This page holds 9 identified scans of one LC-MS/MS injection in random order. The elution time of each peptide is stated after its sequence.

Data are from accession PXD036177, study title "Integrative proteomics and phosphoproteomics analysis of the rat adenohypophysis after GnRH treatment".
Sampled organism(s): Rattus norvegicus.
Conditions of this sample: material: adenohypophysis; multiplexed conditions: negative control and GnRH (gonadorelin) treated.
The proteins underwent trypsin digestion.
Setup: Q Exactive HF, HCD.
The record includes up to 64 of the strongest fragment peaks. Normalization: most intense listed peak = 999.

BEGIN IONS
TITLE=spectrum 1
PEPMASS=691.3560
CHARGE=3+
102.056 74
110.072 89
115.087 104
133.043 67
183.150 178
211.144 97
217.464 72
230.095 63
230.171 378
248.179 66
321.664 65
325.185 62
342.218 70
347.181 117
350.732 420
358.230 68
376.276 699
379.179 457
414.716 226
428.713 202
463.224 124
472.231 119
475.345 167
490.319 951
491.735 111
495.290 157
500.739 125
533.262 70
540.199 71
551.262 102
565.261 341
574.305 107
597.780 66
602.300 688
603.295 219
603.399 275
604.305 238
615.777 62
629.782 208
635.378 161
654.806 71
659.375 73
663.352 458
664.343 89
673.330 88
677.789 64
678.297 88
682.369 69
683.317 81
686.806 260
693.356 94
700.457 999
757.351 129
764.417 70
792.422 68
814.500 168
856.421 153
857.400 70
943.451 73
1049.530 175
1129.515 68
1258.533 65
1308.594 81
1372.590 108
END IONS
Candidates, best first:
1) [TMT6plex]-QHM[Oxidation]DVSGEENPLNK[TMT6plex] (0.99)
Peak annotations: y_1 376.276 | y_2 490.319 | y_3 603.399 | y_4 700.457 | y_4^2+ 350.732 | y_5 814.500 | b_1 358.230 | b_2 495.290 | b_3^2+ 321.664 | b_4 757.351 | b_4^2+ 379.179 | b_5 856.421 | b_5^2+ 428.713 | b_6 943.451 | b_6^2+ 472.231 | b_7^2+ 500.739 | b_8 1129.515 | b_8^2+ 565.261 | b_9^2+ 629.782 | b_10 1372.590 | b_10^2+ 686.806 | y_4-NH3^2+ 342.218 | b_4-CH4SO 693.356 | b_5-CH4SO 792.422 | b_6-H2O^2+ 463.224 | b_7-H2O^2+ 491.735 | b_10-CH4SO 1308.594 | b_10-NH3^2+ 678.297 | int(PL-CO) 183.150 | int(PL) 211.144 | int(NPL) 325.185 | imm E 102.056 | imm H 110.072 | cleaved tag 230.171
Recorded at 22.7 min

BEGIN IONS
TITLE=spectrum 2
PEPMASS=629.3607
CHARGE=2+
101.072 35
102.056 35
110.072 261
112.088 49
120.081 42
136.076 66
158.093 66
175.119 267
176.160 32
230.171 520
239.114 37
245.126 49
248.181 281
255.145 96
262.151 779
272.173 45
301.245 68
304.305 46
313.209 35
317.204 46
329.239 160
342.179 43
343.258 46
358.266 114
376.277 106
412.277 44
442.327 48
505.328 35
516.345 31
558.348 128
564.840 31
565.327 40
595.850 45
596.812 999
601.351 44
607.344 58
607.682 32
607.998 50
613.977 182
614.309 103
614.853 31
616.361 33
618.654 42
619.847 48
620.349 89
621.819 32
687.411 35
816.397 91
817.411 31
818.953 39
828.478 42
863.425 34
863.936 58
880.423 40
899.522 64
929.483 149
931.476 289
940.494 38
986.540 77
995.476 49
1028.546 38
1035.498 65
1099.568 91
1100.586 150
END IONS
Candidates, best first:
1) [TMT6plex]-VLGGNSAASPR (0.99)
Peak annotations: y_1 175.119 | y_2 272.173 | y_9 816.397 | y_10 929.483 | b_1 329.239 | b_2 442.327 | b_7 828.478 | b_8 899.522 | b_9 986.540 | y_1-NH3 158.093 | y_2-NH3 255.145 | y_3-NH3 342.179 | a_1 301.245 | precursor-H2O^2+ 620.349 | imm R-NH3 112.088 | cleaved tag 230.171
Recorded at 20.1 min

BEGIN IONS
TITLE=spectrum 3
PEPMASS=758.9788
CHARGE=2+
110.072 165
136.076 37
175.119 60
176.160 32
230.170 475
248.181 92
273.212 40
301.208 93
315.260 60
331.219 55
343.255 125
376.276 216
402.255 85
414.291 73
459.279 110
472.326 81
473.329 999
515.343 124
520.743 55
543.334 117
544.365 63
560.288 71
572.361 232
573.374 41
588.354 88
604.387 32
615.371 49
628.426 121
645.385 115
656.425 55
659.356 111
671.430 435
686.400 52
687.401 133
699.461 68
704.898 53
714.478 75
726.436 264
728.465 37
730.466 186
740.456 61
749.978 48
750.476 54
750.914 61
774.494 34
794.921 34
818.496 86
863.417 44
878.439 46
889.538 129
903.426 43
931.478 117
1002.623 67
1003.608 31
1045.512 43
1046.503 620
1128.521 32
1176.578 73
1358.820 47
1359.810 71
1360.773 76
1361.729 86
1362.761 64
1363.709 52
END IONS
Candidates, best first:
1) [TMT6plex]-ATIIAGTANVK[TMT6plex] (0.99)
Peak annotations: y_1 376.276 | y_6 818.496 | y_7 889.538 | y_8 1002.623 | b_1 301.208 | b_2 402.255 | b_3 515.343 | b_4 628.426 | b_5 699.461 | y_3-NH3 572.361 | a_1 273.212 | precursor-H2O^2+ 749.978 | precursor-NH3^2+ 750.476 | cleaved tag 230.170
Probable second peptide in the scan: [TMT6plex]-IAELC[Carbamidomethyl]DDPK[TMT6plex], 2+, precursor 759.92. Ions: b_2 414.291 | y_2 473.329 | b_3 543.334 | y_3 588.354 | b_4 656.425 | y_5 863.417 | b_6 931.478 | b_7 1046.503 | y_8 1176.578
Recorded at 35.2 min

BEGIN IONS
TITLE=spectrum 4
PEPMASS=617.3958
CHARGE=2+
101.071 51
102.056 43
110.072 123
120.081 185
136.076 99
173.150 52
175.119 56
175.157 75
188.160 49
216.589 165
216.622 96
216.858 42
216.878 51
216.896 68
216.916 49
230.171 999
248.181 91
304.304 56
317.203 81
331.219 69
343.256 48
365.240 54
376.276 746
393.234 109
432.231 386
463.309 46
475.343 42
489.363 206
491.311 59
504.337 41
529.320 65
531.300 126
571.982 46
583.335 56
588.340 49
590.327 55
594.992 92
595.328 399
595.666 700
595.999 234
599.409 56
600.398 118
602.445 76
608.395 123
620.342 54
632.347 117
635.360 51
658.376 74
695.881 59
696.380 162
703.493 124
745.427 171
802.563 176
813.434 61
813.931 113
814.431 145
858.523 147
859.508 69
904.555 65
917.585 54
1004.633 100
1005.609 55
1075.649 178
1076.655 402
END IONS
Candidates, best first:
1) [TMT6plex]-SDVTLLK[TMT6plex] (0.99)
Peak annotations: y_1 376.276 | y_2 489.363 | y_3 602.445 | y_4 703.493 | y_5 802.563 | y_6 917.585 | b_1 317.203 | b_2 432.231 | b_3 531.300 | b_4 632.347 | b_5 745.427 | b_6 858.523 | precursor-H2O^2+ 608.395 | cleaved tag 230.171
Recorded at 36.3 min

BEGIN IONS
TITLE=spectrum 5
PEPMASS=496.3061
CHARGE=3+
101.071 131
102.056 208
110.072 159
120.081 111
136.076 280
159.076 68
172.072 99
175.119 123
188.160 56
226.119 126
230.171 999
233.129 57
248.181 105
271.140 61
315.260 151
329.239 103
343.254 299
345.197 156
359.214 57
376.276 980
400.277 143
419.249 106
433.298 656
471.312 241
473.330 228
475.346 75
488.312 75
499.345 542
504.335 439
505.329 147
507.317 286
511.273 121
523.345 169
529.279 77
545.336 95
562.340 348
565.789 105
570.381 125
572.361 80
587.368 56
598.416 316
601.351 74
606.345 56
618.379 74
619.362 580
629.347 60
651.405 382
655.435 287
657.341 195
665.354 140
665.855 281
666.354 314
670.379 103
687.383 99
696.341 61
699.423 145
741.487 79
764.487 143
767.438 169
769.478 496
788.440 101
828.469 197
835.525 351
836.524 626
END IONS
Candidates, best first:
1) [TMT6plex]-VAVVGNVDAGK[TMT6plex] (0.99)
Peak annotations: y_1 376.276 | y_2 433.298 | y_3 504.335 | y_4 619.362 | b_1 329.239 | b_2 400.277 | b_3 499.345 | b_4 598.416 | b_5 655.435 | b_6 769.478 | y_4-H2O 601.351 | a_6 741.487 | int(VGN) 271.140 | cleaved tag 230.171
Recorded at 33.2 min

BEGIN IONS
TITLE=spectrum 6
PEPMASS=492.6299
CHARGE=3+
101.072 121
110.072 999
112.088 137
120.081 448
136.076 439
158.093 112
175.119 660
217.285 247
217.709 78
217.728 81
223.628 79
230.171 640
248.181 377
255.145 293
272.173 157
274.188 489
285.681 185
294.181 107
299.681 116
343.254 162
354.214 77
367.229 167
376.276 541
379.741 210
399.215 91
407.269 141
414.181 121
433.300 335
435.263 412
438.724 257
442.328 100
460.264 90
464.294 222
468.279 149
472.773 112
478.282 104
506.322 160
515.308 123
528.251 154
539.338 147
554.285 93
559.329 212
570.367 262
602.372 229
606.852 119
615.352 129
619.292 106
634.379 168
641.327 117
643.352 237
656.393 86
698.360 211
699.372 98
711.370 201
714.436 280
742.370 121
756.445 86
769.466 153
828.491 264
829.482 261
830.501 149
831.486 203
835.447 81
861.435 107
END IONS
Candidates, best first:
1) [TMT6plex]-SLEPLHHGK[TMT6plex] (0.98)
Peak annotations: y_1 376.276 | y_2 433.300 | y_3 570.367 | y_3^2+ 285.681 | y_4^2+ 354.214 | b_3 559.329 | b_4 656.393 | b_5 769.466 | imm H 110.072 | cleaved tag 230.171
Probable second peptide in the scan: [TMT6plex]-HTFYGIESHR, 3+, precursor 492.59. Ions: y_1 175.119 | y_3 399.215 | b_2 468.279 | y_4 528.251 | b_3 615.352 | y_6 698.360
Recorded at 18.1 min

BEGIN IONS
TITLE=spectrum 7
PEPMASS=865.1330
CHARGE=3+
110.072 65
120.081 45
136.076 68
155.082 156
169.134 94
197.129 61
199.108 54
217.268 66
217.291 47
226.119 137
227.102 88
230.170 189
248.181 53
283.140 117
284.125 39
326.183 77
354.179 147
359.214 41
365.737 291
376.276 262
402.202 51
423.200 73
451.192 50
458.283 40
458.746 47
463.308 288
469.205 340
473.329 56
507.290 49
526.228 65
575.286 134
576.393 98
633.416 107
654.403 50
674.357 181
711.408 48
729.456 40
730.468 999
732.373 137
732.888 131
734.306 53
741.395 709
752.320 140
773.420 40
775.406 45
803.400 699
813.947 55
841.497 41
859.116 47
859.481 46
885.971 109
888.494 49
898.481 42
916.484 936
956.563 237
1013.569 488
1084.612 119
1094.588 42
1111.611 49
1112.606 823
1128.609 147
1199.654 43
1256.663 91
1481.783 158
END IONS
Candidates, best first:
1) [TMT6plex]-ESEVELPVPGAGADGPEPGLSK[TMT6plex] (0.99)
Peak annotations: y_1 376.276 | y_2 463.308 | y_3 576.393 | y_4 633.416 | y_5 730.468 | y_5^2+ 365.737 | y_7 956.563 | y_9 1128.609 | y_10 1199.654 | y_11 1256.663 | y_14 1481.783 | y_14^2+ 741.395 | b_1 359.214 | b_3 575.286 | b_4 674.357 | b_5 803.400 | b_6 916.484 | b_8 1112.606 | y_6-H2O 841.497 | y_14-NH3^2+ 732.888 | b_6-H2O 898.481 | b_8-H2O 1094.588 | a_5 775.406 | a_6 888.494 | a_8 1084.612 | int(PG) 155.082 | int(PV-CO) 169.134 | int(PV) 197.129 | int(PE-CO) 199.108 | int(PGA) 226.119 | int(PE) 227.102 | int(PGAG) 283.140 | int(GPE) 284.125 | int(PGAGA) 354.179 | int(PGAGAD) 469.205 | cleaved tag 230.170
Recorded at 45.9 min

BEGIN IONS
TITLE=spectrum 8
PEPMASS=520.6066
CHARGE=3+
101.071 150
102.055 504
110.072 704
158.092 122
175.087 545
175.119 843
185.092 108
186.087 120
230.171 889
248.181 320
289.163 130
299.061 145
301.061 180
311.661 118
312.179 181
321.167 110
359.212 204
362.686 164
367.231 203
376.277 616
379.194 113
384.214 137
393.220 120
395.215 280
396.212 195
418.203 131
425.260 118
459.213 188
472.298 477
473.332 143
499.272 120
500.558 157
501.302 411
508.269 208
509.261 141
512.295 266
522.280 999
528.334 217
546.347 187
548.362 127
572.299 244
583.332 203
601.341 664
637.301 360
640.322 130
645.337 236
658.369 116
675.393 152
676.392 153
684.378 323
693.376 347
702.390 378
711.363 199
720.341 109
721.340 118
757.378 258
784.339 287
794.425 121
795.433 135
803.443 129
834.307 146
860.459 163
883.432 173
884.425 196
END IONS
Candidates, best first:
1) [TMT6plex]-EIETTGQIM[Oxidation]HR (0.99)
Peak annotations: y_1 175.119 | y_2 312.179 | y_3 459.213 | y_4 572.299 | y_6 757.378 | y_6^2+ 379.194 | b_1 359.212 | b_2 472.298 | b_3 601.341 | b_4 702.390 | b_5 803.443 | b_6 860.459 | y_1-NH3 158.092 | y_3-CH4SO 395.215 | y_6-CH4SO 693.376 | y_7-CH4SO 794.425 | b_3-H2O 583.332 | b_4-H2O 684.378 | precursor-CH4SO^3+ 499.272 | imm Q 101.071 | imm E 102.055 | imm H 110.072 | cleaved tag 230.171
Recorded at 17.4 min

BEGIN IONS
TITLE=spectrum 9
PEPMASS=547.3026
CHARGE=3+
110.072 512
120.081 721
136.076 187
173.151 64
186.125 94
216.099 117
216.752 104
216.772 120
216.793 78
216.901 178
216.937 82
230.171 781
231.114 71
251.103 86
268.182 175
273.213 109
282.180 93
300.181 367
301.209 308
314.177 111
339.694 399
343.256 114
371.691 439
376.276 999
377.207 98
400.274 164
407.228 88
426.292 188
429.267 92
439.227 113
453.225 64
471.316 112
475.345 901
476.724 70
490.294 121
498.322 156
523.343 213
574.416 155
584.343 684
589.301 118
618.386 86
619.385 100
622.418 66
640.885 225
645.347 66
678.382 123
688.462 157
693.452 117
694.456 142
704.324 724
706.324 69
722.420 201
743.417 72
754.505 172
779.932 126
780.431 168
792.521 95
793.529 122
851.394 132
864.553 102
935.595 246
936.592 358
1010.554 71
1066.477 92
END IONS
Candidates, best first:
1) [TMT6plex]-AAGC[Carbamidomethyl]DFTNVVK[TMT6plex] (0.99)
Peak annotations: y_1 376.276 | y_2 475.345 | y_3 574.416 | y_4 688.462 | b_1 301.209 | b_3 429.267 | b_4 589.301 | b_5 704.324 | b_6 851.394 | b_8 1066.477 | a_1 273.213 | imm F 120.081 | cleaved tag 230.171
Recorded at 35.4 min